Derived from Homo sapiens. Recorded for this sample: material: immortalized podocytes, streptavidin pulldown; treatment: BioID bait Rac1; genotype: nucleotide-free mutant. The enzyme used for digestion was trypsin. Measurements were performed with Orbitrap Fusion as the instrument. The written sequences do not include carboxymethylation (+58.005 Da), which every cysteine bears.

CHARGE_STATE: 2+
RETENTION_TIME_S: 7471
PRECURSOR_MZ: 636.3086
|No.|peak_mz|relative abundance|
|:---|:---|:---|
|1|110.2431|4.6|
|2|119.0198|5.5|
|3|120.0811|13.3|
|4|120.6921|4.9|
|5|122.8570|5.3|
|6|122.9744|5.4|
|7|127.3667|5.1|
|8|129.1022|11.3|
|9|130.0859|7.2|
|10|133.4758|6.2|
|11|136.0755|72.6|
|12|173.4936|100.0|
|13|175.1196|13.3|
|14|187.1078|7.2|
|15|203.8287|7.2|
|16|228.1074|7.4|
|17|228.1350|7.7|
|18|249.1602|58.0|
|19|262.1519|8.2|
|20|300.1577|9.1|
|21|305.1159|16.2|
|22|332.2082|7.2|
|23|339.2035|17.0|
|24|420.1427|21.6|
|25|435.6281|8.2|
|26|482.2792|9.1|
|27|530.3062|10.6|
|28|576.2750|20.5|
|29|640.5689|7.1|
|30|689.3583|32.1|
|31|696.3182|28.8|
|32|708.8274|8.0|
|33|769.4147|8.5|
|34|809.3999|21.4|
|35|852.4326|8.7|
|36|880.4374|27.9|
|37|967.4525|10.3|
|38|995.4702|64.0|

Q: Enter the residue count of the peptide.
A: A total of 10 residues.

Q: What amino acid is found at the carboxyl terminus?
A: Residue: arginine (R).

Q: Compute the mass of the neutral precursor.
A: It is 1270.603 Da, since (m/z − 1.00728) × 2 gives that value.

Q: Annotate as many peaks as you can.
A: 120.0811 [imm. F], 136.0755 [imm. Y], 175.1196 [y1], 228.1350 [int LN], 249.1602 [a2], 300.1577 [int LDA], 696.3182 [y5], 809.3999 [y6], 880.4374 [y7], 995.4702 [y8]

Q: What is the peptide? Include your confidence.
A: YLDALNVFCR - near certain

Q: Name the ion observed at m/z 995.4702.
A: For m/z 995.4702, the assignment is y8: the last 8 residues (DALNVFCR), charge 1+.

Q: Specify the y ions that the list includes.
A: y1, y5, y6, y7 and y8.

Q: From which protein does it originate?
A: Granule associated Rac and RHOG effector protein 1 (GARRE1, O15063), residues 83 to 92.